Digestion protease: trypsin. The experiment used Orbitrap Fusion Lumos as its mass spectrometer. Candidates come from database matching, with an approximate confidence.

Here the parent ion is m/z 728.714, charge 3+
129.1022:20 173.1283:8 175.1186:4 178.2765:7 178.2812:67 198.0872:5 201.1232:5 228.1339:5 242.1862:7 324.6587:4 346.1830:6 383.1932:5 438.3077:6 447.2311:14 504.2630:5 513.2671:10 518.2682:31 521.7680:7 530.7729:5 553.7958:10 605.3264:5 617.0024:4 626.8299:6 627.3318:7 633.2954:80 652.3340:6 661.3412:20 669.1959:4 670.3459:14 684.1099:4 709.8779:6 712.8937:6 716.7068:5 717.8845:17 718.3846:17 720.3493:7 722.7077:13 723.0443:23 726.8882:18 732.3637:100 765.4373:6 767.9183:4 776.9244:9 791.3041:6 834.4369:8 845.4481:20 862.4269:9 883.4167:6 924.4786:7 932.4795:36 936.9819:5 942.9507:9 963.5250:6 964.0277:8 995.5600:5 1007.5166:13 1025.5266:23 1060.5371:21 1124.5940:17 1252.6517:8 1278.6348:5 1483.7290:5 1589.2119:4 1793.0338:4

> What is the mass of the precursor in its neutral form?
It is 2183.120 Da, since (m/z − 1.00728) × 3 gives that value.

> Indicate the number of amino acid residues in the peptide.
Length: 22 residues.

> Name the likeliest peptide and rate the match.
KLPVADGGEGTVQSLVDATNGR (confident)

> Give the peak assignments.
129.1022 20 n/a
173.1283 8 internal-TV-CO
175.1186 4 y1
178.2765 7 n/a
178.2812 67 n/a
198.0872 5 n/a
201.1232 5 internal-TV
228.1339 5 internal-VQ
242.1862 7 b2
324.6587 4 n/a
346.1830 6 y3
383.1932 5 internal-PVAD
438.3077 6 b4
447.2311 14 y4
504.2630 5 b11-H2O++
513.2671 10 b11++
518.2682 31 y5
521.7680 7 y10-H2O++
530.7729 5 y10++
553.7958 10 b12-H2O++
605.3264 5 n/a
617.0024 4 n/a
626.8299 6 b13++
627.3318 7 b13++ iso1
633.2954 80 y6
652.3340 6 n/a
661.3412 20 b14-H2O++
669.1959 4 n/a
670.3459 14 b14++
684.1099 4 n/a
709.8779 6 n/a
712.8937 6 n/a
716.7068 5 n/a
717.8845 17 b15-H2O++
718.3846 17 b15-H2O++ iso1
720.3493 7 n/a
722.7077 13 precursor-H2O+++
723.0443 23 precursor-NH3+++
726.8882 18 b15++
732.3637 100 y7
765.4373 6 n/a
767.9183 4 n/a
776.9244 9 n/a
791.3041 6 n/a
834.4369 8 n/a
845.4481 20 y8
862.4269 9 n/a
883.4167 6 n/a
924.4786 7 b10
932.4795 36 y9
936.9819 5 n/a
942.9507 9 n/a
963.5250 6 n/a
964.0277 8 n/a
995.5600 5 n/a
1007.5166 13 b11-H2O
1025.5266 23 b11
1060.5371 21 y10
1124.5940 17 b12
1252.6517 8 b13
1278.6348 5 n/a
1483.7290 5 n/a
1589.2119 4 n/a
1793.0338 4 n/a

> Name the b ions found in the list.
b2, b4, b10, b11, b12, b13, b14 and b15.

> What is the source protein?
Glycerate kinase (glxK, P42100), residues 38 to 59.

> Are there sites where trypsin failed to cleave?
1: after K1.

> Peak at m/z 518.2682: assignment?
That peak, m/z 518.2682, is y5: the last 5 residues (ATNGR), charge 1+.